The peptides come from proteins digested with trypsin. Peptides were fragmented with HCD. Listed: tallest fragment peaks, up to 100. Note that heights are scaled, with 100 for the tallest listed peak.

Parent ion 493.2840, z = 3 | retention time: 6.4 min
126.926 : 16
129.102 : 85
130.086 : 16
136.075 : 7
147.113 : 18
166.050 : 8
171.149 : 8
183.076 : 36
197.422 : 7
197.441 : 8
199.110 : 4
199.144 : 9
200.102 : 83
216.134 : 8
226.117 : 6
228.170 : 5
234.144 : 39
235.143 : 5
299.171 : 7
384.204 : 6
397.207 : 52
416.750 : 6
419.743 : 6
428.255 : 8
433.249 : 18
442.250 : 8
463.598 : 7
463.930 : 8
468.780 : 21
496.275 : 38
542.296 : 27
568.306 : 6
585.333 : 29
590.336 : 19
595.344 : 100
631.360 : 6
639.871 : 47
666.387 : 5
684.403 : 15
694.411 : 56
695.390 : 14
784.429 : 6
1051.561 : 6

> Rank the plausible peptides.
AQVKDNKVVVYSK [99%]

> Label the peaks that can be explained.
[(147.113, "y1"), (234.144, "y2"), (397.207, "y3"), (199.110, "y3(2+)"), (496.275, "y4"), (595.344, "y5"), (694.411, "y6"), (468.780, "y8(2+)"), (590.336, "y10(2+)"), (639.871, "y11(2+)"), (200.102, "b2"), (299.171, "b3"), (542.296, "b5"), (784.429, "b7"), (442.250, "b8(2+)"), (129.102, "y1-18"), (130.086, "y1-17"), (216.134, "y2-18"), (631.360, "y11-17(2+)"), (695.390, "y12-17(2+)"), (183.076, "b2-17"), (384.204, "b7-17(2+)"), (433.249, "b8-18(2+)"), (171.149, "int. VV-28"), (199.144, "int. VV"), (228.170, "int. VK"), (136.075, "imm. Y")]

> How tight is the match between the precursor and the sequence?
Taking 493.2840 as the calculated m/z, the error equals +0.1 ppm.

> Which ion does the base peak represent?
At m/z 595.344: y5, corresponding to the last 5 residues (VVYSK), charge 1+.

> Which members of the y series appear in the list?
y1, y2, y3, y4, y5, y6, y8, y10 and y11.

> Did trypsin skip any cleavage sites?
2, on the C-terminal side of K4 and K7.